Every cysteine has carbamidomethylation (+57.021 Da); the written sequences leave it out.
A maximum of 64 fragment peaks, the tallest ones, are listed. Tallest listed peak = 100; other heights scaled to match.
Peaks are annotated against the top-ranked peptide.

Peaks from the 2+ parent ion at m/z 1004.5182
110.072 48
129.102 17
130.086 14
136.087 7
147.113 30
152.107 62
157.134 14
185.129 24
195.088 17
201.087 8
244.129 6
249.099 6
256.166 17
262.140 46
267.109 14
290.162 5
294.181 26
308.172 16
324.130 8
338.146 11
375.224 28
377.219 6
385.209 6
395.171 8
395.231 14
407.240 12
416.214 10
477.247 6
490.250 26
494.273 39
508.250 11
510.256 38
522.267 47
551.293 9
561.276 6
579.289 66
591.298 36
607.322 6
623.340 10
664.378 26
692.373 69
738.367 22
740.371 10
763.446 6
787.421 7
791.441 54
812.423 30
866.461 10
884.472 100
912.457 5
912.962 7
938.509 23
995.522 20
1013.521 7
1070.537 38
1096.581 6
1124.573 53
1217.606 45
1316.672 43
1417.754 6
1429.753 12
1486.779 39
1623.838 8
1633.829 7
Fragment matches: y1 147.113, y2 262.140, y3 375.224, y4 490.250, y5 591.298, y6 787.421, y7 884.472, y8 1013.521, y9 1070.537, y10 1217.606, y11 1316.672, y12 1429.753, y13 1486.779, y14 1623.838, y14++ 812.423, y16++ 912.457, b2 185.129, b3 256.166, b4 385.209, b5 522.267, b6 579.289, b7 692.373, b8 791.441, b9 938.509, b10 995.522, b11 1124.573, b13 1417.754, b15 1633.829, y1-H2O 129.102, y1-NH3 130.086, y2-H2O 244.129, y7-H2O 866.461, b6-H2O 561.276, a2 157.134, a5 494.273, a6 551.293, a7 664.378, a8 763.446, a11 1096.581, internal HG 195.088, internal AE 201.087, internal EH-H2O 249.099, internal EH 267.109, internal PK[Crotonyl] 294.181, internal HGI 308.172, internal EHG 324.130, internal AEH 338.146, internal PK[Crotonyl]T-H2O 377.219, internal AEHG 395.171, internal PK[Crotonyl]T 395.231, internal HGIV 407.240, internal PK[Crotonyl]TD 510.256, internal PK[Crotonyl]TDI 623.340, internal PK[Crotonyl]TDID 738.367, imm H 110.072, y16++ M+1 912.962
Sequences that fit:
#1 ALAEHGIVFGEPK[Crotonyl]TDIDK | 90%
Modifications: crotonylation on K13
Elemental formula: C91H142N22O29
Calculated monoisotopic mass: 2007.0313 Da
Share of listed intensity explained: 92%
Bonds covered: 16 of 17
Species: Escherichia coli
Measured neutral mass: 2007.022 Da
Order taken from the database: A1-L2

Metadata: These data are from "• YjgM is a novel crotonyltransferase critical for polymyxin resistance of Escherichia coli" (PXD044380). The sample was obtained from Escherichia coli. Sample conditions: material: whole-cell protein; genotype: wild type; extract: crotonyl-lysine peptide enrichment. Proteins were digested with trypsin. Instrument = Q Exactive; fragmentation = HCD.